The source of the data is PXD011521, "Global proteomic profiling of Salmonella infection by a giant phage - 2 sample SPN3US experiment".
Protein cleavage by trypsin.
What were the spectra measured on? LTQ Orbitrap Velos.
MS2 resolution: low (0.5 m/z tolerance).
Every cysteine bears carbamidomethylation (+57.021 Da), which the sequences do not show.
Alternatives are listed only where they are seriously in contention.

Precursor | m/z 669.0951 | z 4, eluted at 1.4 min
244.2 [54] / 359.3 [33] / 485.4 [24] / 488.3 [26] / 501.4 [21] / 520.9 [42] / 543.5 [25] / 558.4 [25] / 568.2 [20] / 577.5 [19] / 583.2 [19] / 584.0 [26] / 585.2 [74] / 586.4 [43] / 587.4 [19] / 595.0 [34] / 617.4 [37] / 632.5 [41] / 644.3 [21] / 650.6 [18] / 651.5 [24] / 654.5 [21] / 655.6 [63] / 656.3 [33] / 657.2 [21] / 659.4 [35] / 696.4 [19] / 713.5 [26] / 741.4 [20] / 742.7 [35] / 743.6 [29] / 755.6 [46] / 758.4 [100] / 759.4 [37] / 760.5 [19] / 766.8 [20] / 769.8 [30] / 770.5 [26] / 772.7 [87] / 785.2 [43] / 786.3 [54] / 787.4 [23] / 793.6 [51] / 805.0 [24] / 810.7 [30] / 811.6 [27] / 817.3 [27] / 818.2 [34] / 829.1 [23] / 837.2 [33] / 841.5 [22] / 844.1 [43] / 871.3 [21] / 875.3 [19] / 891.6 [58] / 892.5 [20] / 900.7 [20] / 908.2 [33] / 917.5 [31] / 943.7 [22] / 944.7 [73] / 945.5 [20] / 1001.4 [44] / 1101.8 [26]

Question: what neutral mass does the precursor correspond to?
2672.351 Da, from (m/z − 1.00728) × 4.

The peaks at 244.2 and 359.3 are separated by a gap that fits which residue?
Subtraction gives 115.1, which matches the residue mass of aspartate (D) (115.0).

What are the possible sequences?
STLKPEGQQALDQLYSQLSNLDPK [very strong, 99%]

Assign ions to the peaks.
b17(2+) = 944.7, y7 = 786.3, y2 = 244.2, b14(2+) = 755.6, y9 = 1001.4, b10(2+) = 520.9, y3 = 359.3, b15(2+) = 837.2, y14(2+) = 817.3, b7 = 713.5, b20(2+) = 1101.8, b9(2+) = 485.4, y7 M+1 = 787.4, b8 = 841.5, y9(2+) = 501.4, b11(2+) = 577.5, b7-17 = 696.4

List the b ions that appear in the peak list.
b7, b8, b9, b10, b11, b14, b15, b17 and b20.